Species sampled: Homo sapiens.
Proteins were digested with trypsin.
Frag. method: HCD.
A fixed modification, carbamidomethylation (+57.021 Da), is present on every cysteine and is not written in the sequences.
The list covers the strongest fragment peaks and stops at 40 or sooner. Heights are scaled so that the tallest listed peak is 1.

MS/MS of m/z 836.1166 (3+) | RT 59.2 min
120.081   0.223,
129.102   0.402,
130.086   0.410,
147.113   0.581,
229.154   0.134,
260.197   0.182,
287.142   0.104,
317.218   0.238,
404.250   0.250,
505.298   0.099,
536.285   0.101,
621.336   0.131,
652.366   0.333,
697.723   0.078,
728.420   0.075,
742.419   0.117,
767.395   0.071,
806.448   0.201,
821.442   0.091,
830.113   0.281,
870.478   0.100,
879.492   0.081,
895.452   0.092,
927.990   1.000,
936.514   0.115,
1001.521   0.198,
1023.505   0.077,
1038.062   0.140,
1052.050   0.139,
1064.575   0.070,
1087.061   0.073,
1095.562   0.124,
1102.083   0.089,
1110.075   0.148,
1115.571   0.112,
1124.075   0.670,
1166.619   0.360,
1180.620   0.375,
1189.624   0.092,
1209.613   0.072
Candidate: [Acetyl]-MLETLRERLLSVQQDFTSGLK
Estimated confidence: 99%
Modified residues: acetylation on the N-terminus | Backbone bonds with an ion: 13 of 20 | Protein: Dysbindin (DTNBP1, Q96EV8) | Position in protein: 1-21 | Precursor neutral mass: 2505.328 Da
Fragment annotation:
927.990 b(15)^2
1124.075 b(19)^2
147.113 y(1)
130.086 y(1)-NH3
129.102 y(1)-H2O
1180.620 b(20)^2
652.366 y(6)
830.113 p-H2O^3
404.250 y(4)
317.218 y(3)
120.081 F immonium
806.448 b(13)^2
1001.521 b(16)^2
260.197 y(2)
1052.050 b(17)^2
1095.562 b(18)^2
742.419 b(12)^2
1115.571 b(19)-NH3^2
287.142 b(2)
536.285 b(8)^2
870.478 b(14)^2
505.298 y(5)
895.452 y(8)
1102.083 y(19)-NH3^2
697.723 y(18)^3
1023.505 y(9)
1087.061 b(18)-NH3^2
1209.613 y(11)
767.395 y(7)